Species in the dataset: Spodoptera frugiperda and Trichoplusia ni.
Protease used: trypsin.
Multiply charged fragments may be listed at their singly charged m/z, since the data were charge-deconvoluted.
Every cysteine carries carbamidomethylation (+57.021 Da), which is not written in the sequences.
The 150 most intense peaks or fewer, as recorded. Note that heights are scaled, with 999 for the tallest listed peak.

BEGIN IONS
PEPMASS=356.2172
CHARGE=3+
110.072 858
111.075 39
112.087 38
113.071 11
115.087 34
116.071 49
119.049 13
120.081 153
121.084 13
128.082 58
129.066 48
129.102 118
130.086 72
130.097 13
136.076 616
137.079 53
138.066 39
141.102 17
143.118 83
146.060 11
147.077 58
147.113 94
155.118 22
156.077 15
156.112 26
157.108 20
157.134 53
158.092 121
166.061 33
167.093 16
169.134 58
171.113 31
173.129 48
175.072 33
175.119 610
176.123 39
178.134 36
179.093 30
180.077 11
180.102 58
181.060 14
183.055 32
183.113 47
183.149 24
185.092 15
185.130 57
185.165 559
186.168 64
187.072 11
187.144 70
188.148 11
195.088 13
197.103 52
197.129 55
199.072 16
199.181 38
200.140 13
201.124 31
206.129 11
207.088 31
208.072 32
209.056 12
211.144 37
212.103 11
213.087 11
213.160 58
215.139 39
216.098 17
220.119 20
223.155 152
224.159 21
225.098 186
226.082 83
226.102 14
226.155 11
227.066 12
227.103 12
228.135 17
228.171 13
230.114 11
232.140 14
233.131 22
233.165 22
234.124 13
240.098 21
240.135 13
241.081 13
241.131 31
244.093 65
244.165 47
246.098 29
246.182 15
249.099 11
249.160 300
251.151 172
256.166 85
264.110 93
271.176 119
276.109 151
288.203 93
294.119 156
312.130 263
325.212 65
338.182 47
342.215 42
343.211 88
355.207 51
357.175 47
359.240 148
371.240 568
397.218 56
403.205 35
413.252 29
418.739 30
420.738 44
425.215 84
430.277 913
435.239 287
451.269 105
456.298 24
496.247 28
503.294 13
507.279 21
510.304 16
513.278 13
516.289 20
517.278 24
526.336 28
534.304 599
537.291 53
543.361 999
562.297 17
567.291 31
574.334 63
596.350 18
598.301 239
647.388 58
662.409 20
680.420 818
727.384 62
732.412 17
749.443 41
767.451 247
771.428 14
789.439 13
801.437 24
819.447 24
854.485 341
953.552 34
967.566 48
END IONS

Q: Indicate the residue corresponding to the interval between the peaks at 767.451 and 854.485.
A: Taking the difference yields 87.034, in agreement with serine (S), residue mass 87.032.

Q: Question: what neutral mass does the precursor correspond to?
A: (m/z − 1.00728) × 3 = 1065.630 Da.

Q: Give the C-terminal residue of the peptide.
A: Residue: arginine (R).

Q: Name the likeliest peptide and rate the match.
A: VISSHLAAIR
Posterior probability: 99%

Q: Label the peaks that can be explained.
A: imm(H) 110.072, imm(H) M+1 111.075, imm(R-NH3) 112.087, int(SS-CO) 147.077, y1-H2O 157.108, int(LA-CO) 157.134, y1-NH3 158.092, int(IS-CO) 173.129, int(SS) 175.072, y1 175.119, y1 M+1 176.123, int(IS-H2O) 183.113, int(LA) 185.130, a2 185.165, a2 M+1 186.168, int(SH-CO) 197.103, int(IS) 201.124, int(SH-H2O) 207.088, b2 213.160, int(HL-CO) 223.155, int(HL-CO) M+1 224.159, int(SH) 225.098, int(SH) M+1 226.102, int(HL) 251.151, int(LAA) 256.166, y2-NH3 271.176, y2 288.203, int(SSH-H2O) 294.119, int(SSH) 312.130, int(SHL) 338.182, y3-NH3 342.215, y3 359.240, y4-NH3 413.252, y8-H2O^2 418.739, int(ISSH) 425.215, y4 430.277, y5-NH3 526.336, y5 543.361, y6 680.420, y7-H2O 749.443, y7 767.451, y8 854.485, y9 967.566